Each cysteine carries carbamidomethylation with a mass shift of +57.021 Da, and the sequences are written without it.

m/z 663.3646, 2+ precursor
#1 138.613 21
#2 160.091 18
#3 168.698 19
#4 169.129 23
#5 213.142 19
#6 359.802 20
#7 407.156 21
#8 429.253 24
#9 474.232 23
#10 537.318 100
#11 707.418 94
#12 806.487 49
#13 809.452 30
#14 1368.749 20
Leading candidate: GSFDLVGIPPAPR
Probability: 0.90
Could also be: n/a
Modifications: none | Precursor mass error: +0.5 ppm | Share of listed intensity explained: 55% | Bonds covered: 4 of 12 | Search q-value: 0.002 | Observed mass: 1324.715 Da | Cleavage: one end was not made by the enzyme
Annotated peaks:
* 407.16 = b4
* 537.32 = y5
* 707.42 = y7
* 806.49 = y8

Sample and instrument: Sample conditions: organism: Plasmodium falciparum. Protease: trypsin. MS2 fragmentation method: HCD.